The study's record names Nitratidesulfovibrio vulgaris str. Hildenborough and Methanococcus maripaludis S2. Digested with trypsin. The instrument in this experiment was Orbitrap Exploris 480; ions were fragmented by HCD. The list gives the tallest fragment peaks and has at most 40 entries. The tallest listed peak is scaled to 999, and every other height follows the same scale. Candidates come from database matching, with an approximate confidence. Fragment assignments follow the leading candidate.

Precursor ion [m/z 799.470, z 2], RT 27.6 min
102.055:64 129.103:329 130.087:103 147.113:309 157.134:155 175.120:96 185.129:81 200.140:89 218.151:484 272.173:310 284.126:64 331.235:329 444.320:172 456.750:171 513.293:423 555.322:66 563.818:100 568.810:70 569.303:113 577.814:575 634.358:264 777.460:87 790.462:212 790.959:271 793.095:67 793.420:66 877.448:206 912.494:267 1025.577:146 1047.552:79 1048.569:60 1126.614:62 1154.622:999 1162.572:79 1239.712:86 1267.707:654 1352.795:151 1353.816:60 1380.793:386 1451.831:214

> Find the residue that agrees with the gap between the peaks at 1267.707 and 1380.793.
gap=113.086; residue=leucine or isoleucine (L/I); residue mass=113.084

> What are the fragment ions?
mz,ion
147.113,y1
218.151,y2
331.235,y3
444.320,y4
555.322,b5
912.494,b9
456.750,b9^2+
1025.577,b10
513.293,b10^2+
1154.622,b11
577.814,b11^2+
1267.707,b12
634.358,b12^2+
1380.793,b13
1451.831,b14
129.103,y1-H2O
130.087,y1-NH3
200.140,y2-H2O
568.810,b11-H2O^2+
569.303,b11-NH3^2+
1239.712,a12
1352.795,a13
790.462,prec-H2O^2+
790.959,prec-NH3^2+
157.134,int IA-CO
185.129,int IA
102.055,imm. E

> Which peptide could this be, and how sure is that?
RTPLSSGVNLEIIAK, very high, 99%

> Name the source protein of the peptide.
ATP-dependent zinc metalloprotease FtsH (ftsH, Q72CK5, Nitratidesulfovibrio vulgaris), residues 338 to 352.

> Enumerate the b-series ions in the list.
b5, b9, b10, b11, b12, b13 and b14.

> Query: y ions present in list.
y1, y2, y3 and y4.

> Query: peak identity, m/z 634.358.
The m/z 634.358 peak is b12^2+, meaning the first 12 residues (RTPLSSGVNLEI), charge 2+.